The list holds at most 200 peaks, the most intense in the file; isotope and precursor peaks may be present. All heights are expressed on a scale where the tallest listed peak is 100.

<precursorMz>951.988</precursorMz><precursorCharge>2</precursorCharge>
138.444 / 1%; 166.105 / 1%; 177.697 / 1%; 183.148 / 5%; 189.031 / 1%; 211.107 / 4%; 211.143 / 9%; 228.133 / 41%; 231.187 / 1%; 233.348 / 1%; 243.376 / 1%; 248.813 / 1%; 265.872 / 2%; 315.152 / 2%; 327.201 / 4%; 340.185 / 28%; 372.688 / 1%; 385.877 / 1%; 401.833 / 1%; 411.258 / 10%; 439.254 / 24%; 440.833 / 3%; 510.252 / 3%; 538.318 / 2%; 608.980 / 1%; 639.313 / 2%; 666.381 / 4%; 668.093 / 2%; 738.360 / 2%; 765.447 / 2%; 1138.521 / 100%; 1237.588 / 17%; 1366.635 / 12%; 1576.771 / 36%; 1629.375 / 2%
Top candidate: LNVPLEVPTSDEVEAYK
Est. probability: 0.90
Share of listed intensity explained: 88%
Bond coverage: 7 of 16
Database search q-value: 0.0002
From protein: AMP deaminase (AMPD, O80452)
Neutral mass: 1901.961 Da
Order not fixed by the main ion series: L1-N2, P4-L5, P8-D11, E12-V13, E14-K17
Annotated peaks: y4 at 510.252, y6 at 738.360, y10 at 1138.521, y11 at 1237.588, y12 at 1366.635, y14 at 1576.771, b2 at 228.133, b3 at 327.201, b6 at 666.381, b7 at 765.447, b2-NH3 at 211.107, int PL-CO at 183.148, int PL at 211.143, int PLE at 340.185, int VPLE at 439.254

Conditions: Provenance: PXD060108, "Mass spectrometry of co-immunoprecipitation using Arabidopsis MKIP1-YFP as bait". Sample organism: Arabidopsis thaliana. Proteins were subjected to digestion with trypsin. The experiment used Q Exactive as its mass spectrometer. These are deconvoluted peaks, so an ion of higher charge, the precursor included, can appear at its 1+ m/z.